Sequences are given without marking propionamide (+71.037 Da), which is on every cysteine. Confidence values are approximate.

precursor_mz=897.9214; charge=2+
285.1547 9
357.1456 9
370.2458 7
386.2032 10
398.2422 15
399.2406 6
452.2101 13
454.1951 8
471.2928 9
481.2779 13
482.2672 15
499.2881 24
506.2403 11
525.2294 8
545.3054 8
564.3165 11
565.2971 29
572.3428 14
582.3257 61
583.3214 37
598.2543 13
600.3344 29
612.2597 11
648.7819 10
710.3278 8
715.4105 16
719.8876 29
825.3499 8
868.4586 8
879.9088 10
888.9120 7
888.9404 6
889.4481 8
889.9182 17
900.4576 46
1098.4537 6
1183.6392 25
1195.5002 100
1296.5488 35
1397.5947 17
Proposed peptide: GLNLTTPGESDGFCANK (prob. 0.99)
PTMs: only the fixed ones | Formula: C75H119N21O28S | Precursor error: +1.6 ppm | Explained intensity: 57% | Protein's organism: Homo sapiens | Observed mass: 1793.828 Da
Ion assignments:
1195.50: y11
582.33: b6-H2O
1296.55: y12
600.33: b6
499.29: b5
1397.59: y13
482.27: b5-NH3
398.24: b4
572.34: a6
598.25: y11++
481.28: b5-H2O
506.24: y4
648.78: y12++
471.29: a5
285.15: b3
825.35: y7
710.33: y6
888.91: p-H2O++
370.25: a4
1098.45: y10

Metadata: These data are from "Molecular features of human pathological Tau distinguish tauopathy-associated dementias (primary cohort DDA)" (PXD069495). Source organism: Homo sapiens. Experimental condition: material: cerebral cortex; clinical group: chronic traumatic encephalopathy; extract: sarkosyl-insoluble fraction. Digestion was done with trypsin. For these measurements the instrument was timsTOF Pro.